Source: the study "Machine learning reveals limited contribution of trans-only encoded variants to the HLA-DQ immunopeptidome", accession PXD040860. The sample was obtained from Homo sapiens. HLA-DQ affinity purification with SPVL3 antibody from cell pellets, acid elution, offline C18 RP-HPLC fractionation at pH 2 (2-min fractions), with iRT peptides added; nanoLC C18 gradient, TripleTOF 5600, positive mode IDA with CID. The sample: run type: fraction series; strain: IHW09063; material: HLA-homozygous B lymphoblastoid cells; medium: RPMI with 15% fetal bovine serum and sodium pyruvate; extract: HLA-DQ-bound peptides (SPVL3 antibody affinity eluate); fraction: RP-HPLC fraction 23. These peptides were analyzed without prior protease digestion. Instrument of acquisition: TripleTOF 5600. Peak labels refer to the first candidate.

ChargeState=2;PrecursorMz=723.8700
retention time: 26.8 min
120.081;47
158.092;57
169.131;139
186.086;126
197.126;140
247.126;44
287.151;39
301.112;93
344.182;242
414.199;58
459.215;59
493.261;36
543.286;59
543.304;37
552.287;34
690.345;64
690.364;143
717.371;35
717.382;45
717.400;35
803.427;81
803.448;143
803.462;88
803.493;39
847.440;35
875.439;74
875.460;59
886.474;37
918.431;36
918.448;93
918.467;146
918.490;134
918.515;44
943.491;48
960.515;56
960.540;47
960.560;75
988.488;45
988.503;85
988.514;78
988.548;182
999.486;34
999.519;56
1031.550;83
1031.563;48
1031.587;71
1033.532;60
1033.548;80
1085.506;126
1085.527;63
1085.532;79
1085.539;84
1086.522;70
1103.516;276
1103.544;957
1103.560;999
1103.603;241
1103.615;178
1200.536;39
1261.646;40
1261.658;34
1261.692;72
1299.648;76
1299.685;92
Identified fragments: 247.126 (y2), 344.182 (y3), 459.215 (y4), 886.474 (y8), 1033.532 (y9), 1261.646 (y11), 186.086 (b2), 301.112 (b3), 414.199 (b4), 717.371 (b6), 875.439 (b8), 988.514 (b9), 1103.544 (b10), 552.287 (b10++), 1299.685 (b12), 1085.539 (b10-H2O), 1086.522 (b10-NH3), 543.286 (b10-H2O++), 158.092 (a2), 847.440 (a8), 960.540 (a9), 120.081 (imm F)
Possible identities:
1. NADLFRGTLDPVE, 0.99
Modifications: none
Chemical formula: C63H99N17O22
Precursor error: +7.2 ppm
Matched intensity: 35%
Cleavages seen: 10 of 12
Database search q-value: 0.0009
From protein: Heat shock cognate 71 kDa protein (HSPA8, P11142)
Location: 306-318
Neutral mass: 1445.725 Da